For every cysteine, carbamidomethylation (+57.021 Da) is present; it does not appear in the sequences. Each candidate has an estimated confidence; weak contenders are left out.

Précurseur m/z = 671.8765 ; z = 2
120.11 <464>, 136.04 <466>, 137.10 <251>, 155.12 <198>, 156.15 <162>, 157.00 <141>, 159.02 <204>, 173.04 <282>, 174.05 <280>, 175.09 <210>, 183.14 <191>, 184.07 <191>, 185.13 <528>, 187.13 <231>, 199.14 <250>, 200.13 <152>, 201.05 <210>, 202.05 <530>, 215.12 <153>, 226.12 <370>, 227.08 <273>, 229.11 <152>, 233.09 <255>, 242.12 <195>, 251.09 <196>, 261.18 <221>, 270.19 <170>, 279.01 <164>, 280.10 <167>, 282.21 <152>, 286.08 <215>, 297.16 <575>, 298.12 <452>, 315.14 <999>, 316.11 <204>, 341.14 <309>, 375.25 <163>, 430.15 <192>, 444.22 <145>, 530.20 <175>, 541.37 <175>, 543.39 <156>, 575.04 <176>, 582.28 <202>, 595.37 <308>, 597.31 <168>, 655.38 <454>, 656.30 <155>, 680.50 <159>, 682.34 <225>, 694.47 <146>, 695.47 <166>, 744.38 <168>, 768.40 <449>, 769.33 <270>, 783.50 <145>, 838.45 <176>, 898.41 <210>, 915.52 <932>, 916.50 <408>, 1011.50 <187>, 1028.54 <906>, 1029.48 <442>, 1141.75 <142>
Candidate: NSILFLNSLDAK(+8)
Confidence in the match: 0.99
Other possibilities: none close
Mods: a heavy SILAC label on K12
Chemical formula: C54[13C]6H99N13[15N]2O19
Monoisotopic mass: 1341.7384 Da
Error: +0.1 ppm
Protein match: DnaJ homolog subfamily C member 10 (DNAJC10, Q8IXB1)
Peak assignments:
120.11 <464> [Imm-F], 136.04 <466> [?], 137.10 <251> [?], 155.12 <198> [y_1], 156.15 <162> [?], 157.00 <141> [?], 159.02 <204> [?], 173.04 <282> [?], 174.05 <280> [?], 175.09 <210> [?], 183.14 <191> [?], 184.07 <191> [?], 185.13 <528> [?], 187.13 <231> [?], 199.14 <250> [?], 200.13 <152> [?], 201.05 <210> [?], 202.05 <530> [b_2], 215.12 <153> [?], 226.12 <370> [y_2], 227.08 <273> [?], 229.11 <152> [?], 233.09 <255> [?], 242.12 <195> [?], 251.09 <196> [?], 261.18 <221> [?], 270.19 <170> [?], 279.01 <164> [?], 280.10 <167> [?], 282.21 <152> [?], 286.08 <215> [?], 297.16 <575> [b_3-H2O], 298.12 <452> [?], 315.14 <999> [b_3], 316.11 <204> [?], 341.14 <309> [y_3], 375.25 <163> [?], 430.15 <192> [?], 444.22 <145> [?], 530.20 <175> [?], 541.37 <175> [y_5], 543.39 <156> [?], 575.04 <176> [?], 582.28 <202> [?], 595.37 <308> [?], 597.31 <168> [?], 655.38 <454> [y_6], 656.30 <155> [y_6 iso1], 680.50 <159> [?], 682.34 <225> [?], 694.47 <146> [?], 695.47 <166> [?], 744.38 <168> [?], 768.40 <449> [y_7], 769.33 <270> [y_7 iso1], 783.50 <145> [?], 838.45 <176> [?], 898.41 <210> [y_8-NH3], 915.52 <932> [y_8], 916.50 <408> [y_8 iso1], 1011.50 <187> [y_9-NH3], 1028.54 <906> [y_9], 1029.48 <442> [y_9 iso1], 1141.75 <142> [y_10]

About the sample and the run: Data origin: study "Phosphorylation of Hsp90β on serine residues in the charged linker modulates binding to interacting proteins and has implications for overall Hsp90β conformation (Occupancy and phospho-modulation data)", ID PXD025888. The sample originates from Homo sapiens. What were the spectra measured on? Orbitrap Fusion. The fragment scans are low resolution (about ±0.5 m/z).